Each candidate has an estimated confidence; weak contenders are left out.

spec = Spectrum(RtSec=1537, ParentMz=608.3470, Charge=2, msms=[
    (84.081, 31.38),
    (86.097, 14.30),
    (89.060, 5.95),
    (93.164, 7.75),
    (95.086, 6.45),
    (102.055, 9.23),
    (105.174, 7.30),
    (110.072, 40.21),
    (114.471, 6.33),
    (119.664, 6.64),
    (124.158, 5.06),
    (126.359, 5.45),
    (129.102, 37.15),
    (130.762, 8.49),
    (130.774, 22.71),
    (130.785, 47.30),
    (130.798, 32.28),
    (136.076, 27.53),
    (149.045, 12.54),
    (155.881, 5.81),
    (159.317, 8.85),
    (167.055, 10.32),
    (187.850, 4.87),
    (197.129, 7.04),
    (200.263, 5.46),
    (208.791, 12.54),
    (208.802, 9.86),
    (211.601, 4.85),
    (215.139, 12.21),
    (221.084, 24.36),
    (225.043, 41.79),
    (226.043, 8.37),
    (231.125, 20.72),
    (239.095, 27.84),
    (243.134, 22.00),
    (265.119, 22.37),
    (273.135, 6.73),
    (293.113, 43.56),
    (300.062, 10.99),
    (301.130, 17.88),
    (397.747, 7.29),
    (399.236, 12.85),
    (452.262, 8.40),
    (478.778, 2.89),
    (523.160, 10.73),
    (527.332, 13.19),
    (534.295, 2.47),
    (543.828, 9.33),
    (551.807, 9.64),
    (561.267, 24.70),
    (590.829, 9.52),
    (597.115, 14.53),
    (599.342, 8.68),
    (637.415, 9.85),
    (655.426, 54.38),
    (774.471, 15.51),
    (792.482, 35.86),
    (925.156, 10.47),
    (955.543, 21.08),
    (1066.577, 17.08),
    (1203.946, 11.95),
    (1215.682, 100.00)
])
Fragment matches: 561.267 (y4), 543.828 (y8^2), 243.134 (b2 +EL), 399.236 (b3 +R), 527.332 (b4 +K), 655.426 (b5 +K), 792.482 (b6 +H), 955.543 (b7 +Y), 637.415 (b5-18), 774.471 (b6-18), 1066.577 (b8-18), 102.055 (a1), 215.139 (a2), 599.342 (p-18^2), 1215.682 (p), 84.081 (immonium K-17), 86.097 (immonium L/I), 110.072 (immonium H), 136.076 (immonium Y)
Putative peptide: ELRKKHYEL
Assignment confidence: 99%
Mods: none; Formula: C55H90N16O15; Monoisotopic mass: 1214.6772 Da; Intensity explained: 45%; Bond coverage: 7 of 8; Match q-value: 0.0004; Taxon: Homo sapiens; Order not fixed by the main ion series: E8-L9

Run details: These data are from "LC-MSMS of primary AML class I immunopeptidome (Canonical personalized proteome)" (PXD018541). Species: Homo sapiens. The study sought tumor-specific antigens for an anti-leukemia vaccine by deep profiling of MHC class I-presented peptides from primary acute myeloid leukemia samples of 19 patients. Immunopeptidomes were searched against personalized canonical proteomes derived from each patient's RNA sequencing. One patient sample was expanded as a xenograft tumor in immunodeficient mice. Experimental condition: material: leukemic blasts; clinical group: acute myeloid leukemia; extract: MHC class I peptides. Undigested sample; no protease applied. Source instrument: Q Exactive HF.